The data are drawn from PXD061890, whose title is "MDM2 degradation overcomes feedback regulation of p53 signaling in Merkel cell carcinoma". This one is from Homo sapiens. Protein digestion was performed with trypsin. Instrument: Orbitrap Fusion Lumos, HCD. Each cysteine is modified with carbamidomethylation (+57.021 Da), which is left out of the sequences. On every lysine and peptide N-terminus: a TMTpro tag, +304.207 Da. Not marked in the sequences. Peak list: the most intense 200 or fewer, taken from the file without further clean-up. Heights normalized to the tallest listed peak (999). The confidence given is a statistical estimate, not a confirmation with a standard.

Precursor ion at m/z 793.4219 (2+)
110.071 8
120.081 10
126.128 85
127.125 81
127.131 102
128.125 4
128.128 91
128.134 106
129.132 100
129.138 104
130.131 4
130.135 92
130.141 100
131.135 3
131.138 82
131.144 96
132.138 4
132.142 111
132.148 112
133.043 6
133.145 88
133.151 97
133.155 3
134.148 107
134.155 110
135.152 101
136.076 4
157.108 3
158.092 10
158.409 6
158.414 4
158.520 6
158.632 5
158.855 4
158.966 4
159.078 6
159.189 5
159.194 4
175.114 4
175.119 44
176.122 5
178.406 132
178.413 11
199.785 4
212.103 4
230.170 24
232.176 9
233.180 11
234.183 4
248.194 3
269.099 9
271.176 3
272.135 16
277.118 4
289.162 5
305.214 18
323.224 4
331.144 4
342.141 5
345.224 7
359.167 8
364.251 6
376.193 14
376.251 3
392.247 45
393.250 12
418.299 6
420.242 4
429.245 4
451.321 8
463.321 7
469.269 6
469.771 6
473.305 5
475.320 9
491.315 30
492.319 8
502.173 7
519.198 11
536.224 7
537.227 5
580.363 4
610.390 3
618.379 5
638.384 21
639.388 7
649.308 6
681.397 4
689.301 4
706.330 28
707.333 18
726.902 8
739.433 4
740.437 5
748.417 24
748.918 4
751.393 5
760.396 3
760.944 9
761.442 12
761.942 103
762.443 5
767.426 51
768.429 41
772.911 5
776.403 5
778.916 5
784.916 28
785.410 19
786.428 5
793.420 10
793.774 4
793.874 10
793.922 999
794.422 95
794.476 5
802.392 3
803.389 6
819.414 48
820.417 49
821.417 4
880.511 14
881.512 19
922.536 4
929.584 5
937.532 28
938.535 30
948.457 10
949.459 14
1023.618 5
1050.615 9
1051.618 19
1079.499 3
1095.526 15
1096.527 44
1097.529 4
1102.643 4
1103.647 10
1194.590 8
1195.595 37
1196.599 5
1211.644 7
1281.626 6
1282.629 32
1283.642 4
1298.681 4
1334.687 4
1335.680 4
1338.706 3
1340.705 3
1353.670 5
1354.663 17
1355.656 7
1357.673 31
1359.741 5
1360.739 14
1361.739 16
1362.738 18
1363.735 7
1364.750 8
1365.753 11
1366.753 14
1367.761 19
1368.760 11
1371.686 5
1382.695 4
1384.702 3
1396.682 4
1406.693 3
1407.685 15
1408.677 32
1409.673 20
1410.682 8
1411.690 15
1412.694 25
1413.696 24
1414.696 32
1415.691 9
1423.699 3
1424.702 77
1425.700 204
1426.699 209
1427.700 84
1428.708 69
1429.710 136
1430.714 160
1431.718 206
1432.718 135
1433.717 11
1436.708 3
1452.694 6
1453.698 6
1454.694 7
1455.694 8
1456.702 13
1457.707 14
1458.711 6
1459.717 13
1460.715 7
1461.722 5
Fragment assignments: y1 +R at 175.119, y2 +N at 289.162, y3 +S at 376.193, y4 +C at 536.224, y5 +L at 649.308, y6 +G at 706.330, y7 +I at 819.414, y8 +E at 948.457, y9 +F at 1095.526, y10 +V at 1194.590, b1 +S at 392.247, b2 +V at 491.315, b3 +F at 638.384, b4 +E at 767.426, b5 +I at 880.511, b6 +G at 937.532, b7 +L at 1050.615, y1-H2O at 157.108, y1-NH3 at 158.092, y2-NH3 at 272.135, y3-NH3 at 359.167, y4-NH3 at 519.198, y6-NH3 at 689.301, y7-NH3 at 802.392, b2-H2O at 473.305, a1 at 364.251, a2 at 463.321, a3 at 610.390, a4 at 739.433, precursor++ at 793.420, imm F at 120.081, imm C(cam) at 133.043, cleaved tag at 305.214, tag reporter at 126.128, tag reporter at 127.125, tag reporter at 127.131, tag reporter at 128.125, tag reporter at 128.128, tag reporter at 128.134, tag reporter at 129.132, tag reporter at 129.138, tag reporter at 130.131, tag reporter at 130.135, tag reporter at 130.141, tag reporter at 131.135, tag reporter at 131.138, tag reporter at 131.144, tag reporter at 132.138, tag reporter at 132.142, tag reporter at 132.148, tag reporter at 133.145, tag reporter at 133.151, tag reporter at 133.155, tag reporter at 134.148, tag reporter at 134.155, tag reporter at 135.152, y1 13C at 176.122, b1 13C at 393.250, b2 13C at 492.319, y4 13C at 537.227, b3 13C at 639.388, y6 13C at 707.333, b4 13C at 768.429, y7 13C at 820.417, y7 13C2 at 821.417, b6 13C at 938.535
Best match: SVFEIGLCSNR
Conf.: 99%
Modifications: only the fixed ones; Chemical formula: C62[13C]7H113N17[15N]2O21S; Monoisotopic mass: 1584.8255 Da; Mass error: +2.4 ppm; Matched intensity: 40%; Bond coverage: 10 of 10; Protein: Calcium-transporting ATPase type 2C member 1 (ATP2C1, P98194); Position in protein: 832-842